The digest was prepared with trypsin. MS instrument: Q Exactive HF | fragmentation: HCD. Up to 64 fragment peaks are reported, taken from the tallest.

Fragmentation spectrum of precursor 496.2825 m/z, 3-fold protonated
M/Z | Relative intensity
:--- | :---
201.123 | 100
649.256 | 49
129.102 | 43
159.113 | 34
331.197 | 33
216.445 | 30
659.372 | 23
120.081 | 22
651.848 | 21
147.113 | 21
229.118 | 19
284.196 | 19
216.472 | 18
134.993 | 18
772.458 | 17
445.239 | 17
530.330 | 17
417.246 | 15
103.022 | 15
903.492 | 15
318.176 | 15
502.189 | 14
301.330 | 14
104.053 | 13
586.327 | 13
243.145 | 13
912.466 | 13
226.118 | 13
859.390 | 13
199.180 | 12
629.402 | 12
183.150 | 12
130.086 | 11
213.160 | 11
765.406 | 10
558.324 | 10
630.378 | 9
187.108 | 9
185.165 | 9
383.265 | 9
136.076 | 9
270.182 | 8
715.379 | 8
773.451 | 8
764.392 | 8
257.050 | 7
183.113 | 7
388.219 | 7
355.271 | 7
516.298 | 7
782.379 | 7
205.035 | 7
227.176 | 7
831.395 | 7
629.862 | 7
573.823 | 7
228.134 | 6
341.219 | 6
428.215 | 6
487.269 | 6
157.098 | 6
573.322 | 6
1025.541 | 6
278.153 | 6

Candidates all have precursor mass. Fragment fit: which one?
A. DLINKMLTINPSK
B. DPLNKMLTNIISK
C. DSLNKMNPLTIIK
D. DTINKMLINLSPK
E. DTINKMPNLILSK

Best fit: A
Matches among the b and y ions: 12 for A, 1 for B, 1 for C, 3 for D and 1 for E.

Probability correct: 99%
Labelled peaks: 104.053 immonium M, 129.102 y1-H2O, 130.086 y1-NH3, 147.113 y1, 157.098 y3-H2O²⁺, 201.123 a2, 229.118 b2, 331.197 y3, 341.219 internal LIN, 428.215 y4-NH3, 445.239 y4, 487.269 internal INKM, 516.298 y9²⁺, 558.324 y5, 573.322 y10²⁺, 573.823 y10²⁺ M+1, 629.862 y11²⁺, 659.372 y6, 715.379 b6, 772.458 y7, 903.492 y8
Another precursor seems to contribute: DRDDFPIVLVGNK, charge 3, m/z 496.60; its peaks: 318.176 y3, 417.246 y4, 502.189 b4, 530.330 y5, 629.402 y6, 649.256 b5, 859.390 b7